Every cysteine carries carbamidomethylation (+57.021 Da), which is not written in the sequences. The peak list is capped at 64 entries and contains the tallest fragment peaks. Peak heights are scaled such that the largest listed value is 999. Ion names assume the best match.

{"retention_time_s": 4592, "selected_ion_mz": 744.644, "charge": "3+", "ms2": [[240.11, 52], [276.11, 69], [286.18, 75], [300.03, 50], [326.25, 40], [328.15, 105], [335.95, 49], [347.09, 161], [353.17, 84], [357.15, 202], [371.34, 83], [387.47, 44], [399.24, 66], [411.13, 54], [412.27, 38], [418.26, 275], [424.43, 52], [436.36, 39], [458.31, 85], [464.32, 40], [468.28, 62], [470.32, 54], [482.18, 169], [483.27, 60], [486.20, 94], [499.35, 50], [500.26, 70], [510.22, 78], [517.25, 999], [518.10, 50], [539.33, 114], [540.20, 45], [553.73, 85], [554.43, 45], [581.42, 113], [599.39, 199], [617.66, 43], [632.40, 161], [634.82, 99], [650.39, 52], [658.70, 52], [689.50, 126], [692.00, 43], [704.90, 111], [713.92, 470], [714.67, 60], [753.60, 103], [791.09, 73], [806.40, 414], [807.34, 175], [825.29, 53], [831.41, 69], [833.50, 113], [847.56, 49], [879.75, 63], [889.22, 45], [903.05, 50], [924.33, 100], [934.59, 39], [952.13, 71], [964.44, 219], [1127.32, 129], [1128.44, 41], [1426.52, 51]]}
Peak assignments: 539.33 -> y4, 806.40 -> y7 +PGL, 934.59 -> y8 +Q, 553.73 -> y10^2 +GN, 634.82 -> y11^2 +Y, 833.50 -> b7, 964.44 -> b8 +M, 1127.32 -> b9 +Y, 1426.52 -> b12 +GNQ, 713.92 -> b12^2, 791.09 -> b14^2 +PG, 847.56 -> b15^2 +L, 704.90 -> b12-H2O^2, 753.60 -> b13-H2O^2, 540.20 -> y4 iso1, 807.34 -> y7 iso1, 1128.44 -> b9 iso1
Assignment: [Formyl]-MHSMNGFMYGNQPGLTMCK
How sure: 35%
Close rivals: nothing close

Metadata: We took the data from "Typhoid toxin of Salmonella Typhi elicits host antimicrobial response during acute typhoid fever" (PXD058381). Sampled organism(s): Homo sapiens. Sample details: material: blood plasma, immunodepleted of 14 abundant proteins. The protease used was trypsin. Fragmentation: CID; instrument: LTQ Orbitrap Elite. Expect fragment mass errors of up to 0.5 m/z.